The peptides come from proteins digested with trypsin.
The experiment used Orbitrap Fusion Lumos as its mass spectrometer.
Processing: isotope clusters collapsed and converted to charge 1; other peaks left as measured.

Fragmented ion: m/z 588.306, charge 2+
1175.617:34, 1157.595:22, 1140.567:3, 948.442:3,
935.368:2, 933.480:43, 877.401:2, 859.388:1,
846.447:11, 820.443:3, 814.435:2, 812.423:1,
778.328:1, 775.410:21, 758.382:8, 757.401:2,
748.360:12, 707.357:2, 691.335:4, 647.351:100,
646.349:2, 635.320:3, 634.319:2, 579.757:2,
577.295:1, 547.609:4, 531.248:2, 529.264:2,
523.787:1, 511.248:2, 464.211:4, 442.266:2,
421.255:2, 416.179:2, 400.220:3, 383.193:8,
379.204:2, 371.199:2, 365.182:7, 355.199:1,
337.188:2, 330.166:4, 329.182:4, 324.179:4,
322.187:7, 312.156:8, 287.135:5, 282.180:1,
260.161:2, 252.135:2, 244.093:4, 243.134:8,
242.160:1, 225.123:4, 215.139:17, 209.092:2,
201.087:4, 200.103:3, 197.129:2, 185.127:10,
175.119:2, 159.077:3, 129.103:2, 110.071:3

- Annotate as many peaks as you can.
  185.127 (y1) | 322.187 (y2) | 421.255 (y3) | 647.351 (y5) | 324.179 (y5++) | 775.410 (y6) | 846.447 (y7) | 933.480 (y8) | 523.787 (y9++) | 243.134 (b2) | 330.166 (b3) | 529.264 (b5) | 757.401 (y6-H2O) | 758.382 (y6-NH3) | 379.204 (y6-H2O++) | 225.123 (b2-H2O) | 312.156 (b3-H2O) | 383.193 (b4-H2O) | 511.248 (b5-H2O) | 215.139 (a2) | 159.077 (SA internal) | 200.103 (AQ internal) | 287.135 (SAQ internal) | 400.220 (LSAQ internal) | 110.071 (immonium H)

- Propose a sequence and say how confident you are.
  ELSAQPEVHR[+10.0083] (prob. 99%)

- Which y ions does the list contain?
  y1, y2, y3, y5, y6, y7, y8 and y9.

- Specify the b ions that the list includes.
  b2, b3 and b5.

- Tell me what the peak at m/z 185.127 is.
  The peak at m/z 185.127 is assigned to y1, which represents the last residue (R), charge 1+.

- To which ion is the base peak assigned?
  Peak at m/z 647.351, assigned y5: the last 5 residues (PEVHR), charge 1+.